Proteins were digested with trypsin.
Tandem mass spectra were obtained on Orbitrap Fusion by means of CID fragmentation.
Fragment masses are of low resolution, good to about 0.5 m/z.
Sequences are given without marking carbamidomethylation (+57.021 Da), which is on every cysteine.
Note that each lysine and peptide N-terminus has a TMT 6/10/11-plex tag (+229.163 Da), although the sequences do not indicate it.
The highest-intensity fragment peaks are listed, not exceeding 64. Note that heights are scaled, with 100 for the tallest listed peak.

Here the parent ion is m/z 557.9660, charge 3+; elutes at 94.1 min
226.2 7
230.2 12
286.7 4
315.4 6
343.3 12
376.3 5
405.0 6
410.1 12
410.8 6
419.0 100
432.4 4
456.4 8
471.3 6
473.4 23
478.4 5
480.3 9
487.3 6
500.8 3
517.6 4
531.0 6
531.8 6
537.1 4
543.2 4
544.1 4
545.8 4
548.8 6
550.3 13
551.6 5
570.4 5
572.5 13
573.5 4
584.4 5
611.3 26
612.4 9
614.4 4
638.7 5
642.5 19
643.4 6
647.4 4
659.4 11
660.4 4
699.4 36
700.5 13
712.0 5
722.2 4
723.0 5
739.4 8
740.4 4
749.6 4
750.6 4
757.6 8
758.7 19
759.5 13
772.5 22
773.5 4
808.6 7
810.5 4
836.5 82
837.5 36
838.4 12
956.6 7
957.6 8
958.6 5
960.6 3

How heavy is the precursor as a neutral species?
1670.876 Da. Working: subtract the proton mass 1.00728 from the m/z, then multiply by 3.

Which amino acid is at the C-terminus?
R = arginine.

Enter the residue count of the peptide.
Residues: 12.

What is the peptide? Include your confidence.
1. IQVEHPQMTFGR | 99%

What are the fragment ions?
mz,ion
419.0,y7++ or b5++
836.5,y7 or b5
699.4,b4
611.3,y5
700.5,b4 isotope
343.3,b1
612.4,y5 isotope
480.3,y4
739.4,y6
471.3,b2
487.3,y8++
570.4,b3
647.4,b9++

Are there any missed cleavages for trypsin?
No missed sites.

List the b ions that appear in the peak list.
b1, b2, b3, b4 and b9.

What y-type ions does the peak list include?
y4, y5, y6 and y8.

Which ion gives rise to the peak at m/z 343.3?
mz=343.3; ion=b1; description=the first residue (I), charge 1+